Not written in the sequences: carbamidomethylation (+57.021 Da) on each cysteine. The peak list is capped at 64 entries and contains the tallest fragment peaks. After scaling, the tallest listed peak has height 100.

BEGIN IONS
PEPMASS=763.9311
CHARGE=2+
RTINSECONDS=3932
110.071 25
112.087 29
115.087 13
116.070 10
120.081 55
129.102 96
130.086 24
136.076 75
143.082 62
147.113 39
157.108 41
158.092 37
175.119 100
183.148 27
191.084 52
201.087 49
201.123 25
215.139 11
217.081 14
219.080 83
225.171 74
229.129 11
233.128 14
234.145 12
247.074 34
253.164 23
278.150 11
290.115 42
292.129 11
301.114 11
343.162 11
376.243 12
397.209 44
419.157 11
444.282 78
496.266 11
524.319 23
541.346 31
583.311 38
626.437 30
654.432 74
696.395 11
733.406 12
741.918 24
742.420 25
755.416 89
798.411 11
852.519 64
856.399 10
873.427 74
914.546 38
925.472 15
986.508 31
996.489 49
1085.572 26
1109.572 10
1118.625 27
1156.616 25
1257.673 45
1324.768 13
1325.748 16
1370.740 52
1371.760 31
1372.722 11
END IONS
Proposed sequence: RITAVIPYFGYAR
Confidence in the match: firm, 99%
Modifications: none
Chemical formula: C73H111N19O17
Monoisotopic mass: 1525.8405 Da
Precursor mass error: +4.7 ppm
Intensity explained: 44%
Cleavages seen: 10 of 12
Neutral mass: 1525.848 Da
Ion assignments:
112.087  R-NH3 immonium
120.081  F immonium
136.076  Y immonium
157.108  y1-H2O
158.092  y1-NH3
175.119  y1
229.129  y2-NH3
253.164  b2-NH3
292.129  int(GYA)
376.243  b7 2+
524.319  b5-NH3
541.346  b5
626.437  a6
654.432  b6
755.416  parent-NH3 2+
856.399  y7-NH3
873.427  y7
914.546  b8
986.508  y8
1085.572  y9
1118.625  b10
1156.616  y10
1257.673  y11
1370.740  y12
Likely interfering peptide: SMAEIANDISVSYK [z=2] - y1 147.113, b2 219.080, b3 290.115, y3 397.209, b4 419.157, y5 583.311, y6 696.395

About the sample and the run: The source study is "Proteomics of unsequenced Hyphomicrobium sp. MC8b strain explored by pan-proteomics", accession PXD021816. Organism(s): Hyphomicrobium sp. MC8b. The sample: strain: MC8b; material: cells; medium: mineral minimal medium; time: exponential phase; genome: PRJEB40967. The sample was digested using trypsin. Instrument: Q Exactive HF.